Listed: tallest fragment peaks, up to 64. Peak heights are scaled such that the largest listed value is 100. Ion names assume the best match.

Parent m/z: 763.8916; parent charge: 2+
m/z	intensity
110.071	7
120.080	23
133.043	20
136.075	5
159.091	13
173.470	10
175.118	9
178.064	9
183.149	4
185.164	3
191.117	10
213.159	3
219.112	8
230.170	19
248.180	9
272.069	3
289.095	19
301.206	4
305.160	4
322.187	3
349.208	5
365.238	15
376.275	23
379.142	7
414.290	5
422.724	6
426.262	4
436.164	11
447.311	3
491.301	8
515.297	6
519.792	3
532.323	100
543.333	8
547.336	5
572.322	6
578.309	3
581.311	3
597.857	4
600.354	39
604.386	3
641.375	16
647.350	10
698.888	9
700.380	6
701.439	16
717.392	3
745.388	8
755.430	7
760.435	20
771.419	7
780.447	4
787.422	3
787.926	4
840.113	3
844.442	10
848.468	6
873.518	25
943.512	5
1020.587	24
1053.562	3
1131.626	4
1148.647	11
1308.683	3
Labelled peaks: {"y1 +R": 175.118, "y2 +F": 322.187, "y4 +PI": 532.323, "y5 +D": 647.350, "y6 +L": 760.435, "y7 +I": 873.518, "y8 +F": 1020.587, "y9 +Q": 1148.647, "y10 +C[Carbamidomethyl]": 1308.683, "b2 +AF": 219.112, "b3 +C[Carbamidomethyl]": 379.142, "y2-NH3": 305.160, "y4-NH3": 515.297, "y9-NH3": 1131.626, "a2": 191.117, "int C[Carbamidomethyl]Q": 289.095, "int FC[Carbamidomethyl]Q": 436.164, "imm. F": 120.080, "imm. C(cam)": 133.043}
Candidate: AFC[Carbamidomethyl]QFILDPIFR, 99%
Molecular formula: C73H107N17O17S; Theoretical neutral mass: 1525.7752 Da; Error: -4.3 ppm; Share of listed intensity explained: 48%; Bonds covered: 9 of 11; From protein: Elongation factor 2 (CTHT_0033570, G0S5T7); Location: 274-285; Taxon: Chaetomium thermophilum

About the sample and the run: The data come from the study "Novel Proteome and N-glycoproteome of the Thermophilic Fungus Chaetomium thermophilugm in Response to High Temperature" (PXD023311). Material from Thermochaetoides thermophila was analysed. Sample details: strain: CGMCC 3.17990; material: mycelium; medium: CCM medium; time: 3 days growth; temperature: 30, 50 and 55 °C mixed in one TMT set; fraction: 18. Cleaved with trypsin. Spectra were recorded on Q Exactive Plus using HCD fragmentation.